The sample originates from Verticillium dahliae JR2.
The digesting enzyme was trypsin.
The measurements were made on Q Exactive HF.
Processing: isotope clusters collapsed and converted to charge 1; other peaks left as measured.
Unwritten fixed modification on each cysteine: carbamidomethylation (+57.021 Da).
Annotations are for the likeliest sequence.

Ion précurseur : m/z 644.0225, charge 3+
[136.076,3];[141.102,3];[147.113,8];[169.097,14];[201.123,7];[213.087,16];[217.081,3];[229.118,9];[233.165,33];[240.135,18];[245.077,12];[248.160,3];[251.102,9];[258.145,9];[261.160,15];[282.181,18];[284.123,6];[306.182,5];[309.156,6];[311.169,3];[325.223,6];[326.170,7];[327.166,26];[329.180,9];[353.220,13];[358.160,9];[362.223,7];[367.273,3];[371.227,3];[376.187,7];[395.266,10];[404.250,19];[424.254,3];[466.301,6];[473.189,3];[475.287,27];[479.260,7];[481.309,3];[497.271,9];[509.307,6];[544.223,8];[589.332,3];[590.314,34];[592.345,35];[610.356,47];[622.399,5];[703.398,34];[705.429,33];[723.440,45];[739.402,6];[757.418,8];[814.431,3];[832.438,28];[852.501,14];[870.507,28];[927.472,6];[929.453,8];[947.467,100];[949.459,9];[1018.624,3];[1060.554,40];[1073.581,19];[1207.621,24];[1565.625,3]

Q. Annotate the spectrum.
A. 147.113 [y1] | 248.160 [y2] | 404.250 [y4] | 475.287 [y5] | 590.314 [y6] | 703.398 [y7] | 832.438 [y8] | 947.467 [y9] | 1060.554 [y10] | 1207.621 [y11] | 258.145 [b2] | 329.180 [b3] | 497.271 [b5] | 610.356 [b6] | 723.440 [b7] | 362.223 [b7^2] | 870.507 [b8] | 814.431 [y8-H2O] | 929.453 [y9-H2O] | 240.135 [b2-H2O] | 311.169 [b3-H2O] | 479.260 [b5-H2O] | 592.345 [b6-H2O] | 705.429 [b7-H2O] | 353.220 [b7-H2O^2] | 852.501 [b8-H2O] | 141.102 [int AP-CO] | 169.097 [int AP] | 201.123 [int ID-CO] | 217.081 [int DE-CO] | 229.118 [int ID] | 233.165 [int IF-CO] | 245.077 [int DE] | 261.160 [int IF] | 282.181 [int PAI] | 358.160 [int IDE] | 376.187 [int FID] | 395.266 [int PAII] | 473.189 [int DELD]

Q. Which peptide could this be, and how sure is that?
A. {"EKAPAIIFIDELDAVGTK": "99%"}

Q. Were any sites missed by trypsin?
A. missed=1; after K2.